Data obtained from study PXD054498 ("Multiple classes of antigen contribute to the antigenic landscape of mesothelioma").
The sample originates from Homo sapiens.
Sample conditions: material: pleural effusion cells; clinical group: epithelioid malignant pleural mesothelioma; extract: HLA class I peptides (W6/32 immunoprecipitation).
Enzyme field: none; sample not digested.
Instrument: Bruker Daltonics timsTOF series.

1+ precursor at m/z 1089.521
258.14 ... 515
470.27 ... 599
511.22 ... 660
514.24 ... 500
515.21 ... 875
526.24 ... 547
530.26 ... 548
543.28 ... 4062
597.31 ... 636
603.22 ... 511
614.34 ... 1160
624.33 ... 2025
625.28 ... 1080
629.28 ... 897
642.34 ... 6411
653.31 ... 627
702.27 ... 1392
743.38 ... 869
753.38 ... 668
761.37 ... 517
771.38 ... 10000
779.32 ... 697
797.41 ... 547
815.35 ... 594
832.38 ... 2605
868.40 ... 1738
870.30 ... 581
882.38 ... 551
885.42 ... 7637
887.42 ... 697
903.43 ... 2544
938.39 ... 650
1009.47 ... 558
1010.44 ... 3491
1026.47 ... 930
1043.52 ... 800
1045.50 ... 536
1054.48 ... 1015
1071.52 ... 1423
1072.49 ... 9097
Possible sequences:
1. KEIGDVENW (prob. 0.99)
PTMs: none; Chemical formula: C48H72N12O17; Matched intensity: 71%; Bonds covered: 5 of 8; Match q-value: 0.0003; Protein match: Biogenesis of lysosome-related organelles complex 1 subunit 1 (BLOC1S1, P78537); Location: 117-125; Taxon: Homo sapiens; Observed mass: 1088.514 Da; Stretches of unproven order: K1-E2, I3-D5
Ions assigned: b7 771.38, p-NH3 1072.49, b8 885.42, b6 642.34, b5 543.28, y7 832.38, b6-H2O 624.33, b8-NH3 868.40, p-H2O 1071.52, y6-NH3 702.27, a6 614.34, a7 743.38, b7-H2O 753.38, y7-NH3 815.35, b5-NH3 526.24, b2 258.14